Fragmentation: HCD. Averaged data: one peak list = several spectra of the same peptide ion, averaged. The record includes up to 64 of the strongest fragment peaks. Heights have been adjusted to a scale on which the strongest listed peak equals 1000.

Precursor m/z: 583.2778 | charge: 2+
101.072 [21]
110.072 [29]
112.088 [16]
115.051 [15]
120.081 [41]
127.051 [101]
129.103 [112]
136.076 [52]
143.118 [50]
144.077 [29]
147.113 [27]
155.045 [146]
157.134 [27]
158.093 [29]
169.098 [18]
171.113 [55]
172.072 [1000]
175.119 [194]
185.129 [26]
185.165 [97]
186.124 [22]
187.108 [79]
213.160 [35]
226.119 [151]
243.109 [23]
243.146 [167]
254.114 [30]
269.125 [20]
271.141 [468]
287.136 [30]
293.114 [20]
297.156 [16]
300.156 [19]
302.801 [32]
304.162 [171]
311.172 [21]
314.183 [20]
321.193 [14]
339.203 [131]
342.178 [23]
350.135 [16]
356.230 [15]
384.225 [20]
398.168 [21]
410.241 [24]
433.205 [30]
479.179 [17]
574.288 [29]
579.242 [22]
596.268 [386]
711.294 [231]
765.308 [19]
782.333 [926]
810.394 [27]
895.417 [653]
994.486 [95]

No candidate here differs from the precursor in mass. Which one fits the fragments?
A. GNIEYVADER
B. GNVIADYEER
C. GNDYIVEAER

Chosen: B (GNVIADYEER).

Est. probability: 99%
Annotated peaks: y1 175.119, y2 304.162, y3 433.205, y4 596.268, y5 711.294, y6 782.333, y7 895.417, y8 994.486, b2 172.072, b3 271.141, b4 384.225, y1-NH3 158.093, y2-NH3 287.136, y4-NH3 579.242, y6-NH3 765.308, b2-NH3 155.045, b3-NH3 254.114, a2 144.077, a3 243.146, a4 356.230, int(IA-CO) 157.134, int(IA) 185.129, int(VI-CO) 185.165, int(VI) 213.160, int(YE) 293.114, int(IAD) 300.156, int(ADY) 350.135, int(ADYE) 479.179, immonium R-NH3 112.088, immonium Y 136.076